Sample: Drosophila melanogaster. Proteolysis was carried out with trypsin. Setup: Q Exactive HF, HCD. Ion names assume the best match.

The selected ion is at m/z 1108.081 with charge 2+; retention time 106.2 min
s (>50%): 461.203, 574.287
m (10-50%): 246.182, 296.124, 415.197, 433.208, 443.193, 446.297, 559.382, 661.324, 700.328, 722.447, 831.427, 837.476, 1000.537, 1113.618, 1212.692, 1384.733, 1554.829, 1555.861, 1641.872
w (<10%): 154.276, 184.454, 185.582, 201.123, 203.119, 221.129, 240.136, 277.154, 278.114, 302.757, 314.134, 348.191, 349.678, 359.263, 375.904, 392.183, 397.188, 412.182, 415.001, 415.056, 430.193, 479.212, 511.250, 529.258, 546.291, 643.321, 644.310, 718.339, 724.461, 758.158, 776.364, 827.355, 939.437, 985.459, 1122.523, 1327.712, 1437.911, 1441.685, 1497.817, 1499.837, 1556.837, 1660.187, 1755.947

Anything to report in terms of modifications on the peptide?
Yes, list cyclisation to pyroglutamate on the N-terminus.

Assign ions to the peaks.
mz,ion
246.18,y2 +VK
359.26,y3 +I
446.30,y4 +S
559.38,y5 +L
722.45,y6 +Y
837.48,y7 +D
1000.54,y8 +Y
1113.62,y9 +L
1212.69,y10 +V
1327.71,y11 +D
1384.73,y12 +G
1497.82,y13 +L
1554.83,y14 +G
1641.87,y15 +S
314.13,b3 +[-17.0265]-QTT
461.20,b4 +F
574.29,b5 +L
661.32,b6 +S
718.34,b7 +G
831.43,b8 +L
296.12,b3-H2O
443.19,b4-H2O
700.33,b7-H2O
985.46,b10-H2O
433.21,a4
546.29,a5
201.12,internal LS
277.15,internal LY
348.19,internal FLS
392.18,internal LYD
479.21,internal DYLS

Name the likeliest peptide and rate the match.
[-17.0265]-QTTFLSGLGDVLYDYLSIVK 0.99

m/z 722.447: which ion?
The ion y6 gives the peak at m/z 722.447; it corresponds to the last 6 residues (YLSIVK), charge 1+.

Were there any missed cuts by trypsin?
None.

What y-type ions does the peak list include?
y2, y3, y4, y5, y6, y7, y8, y9, y10, y11, y12, y13, y14 and y15.

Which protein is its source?
alpha-glucosidase (CD98hc, A0A0B4KGE4), residues 384 to 403.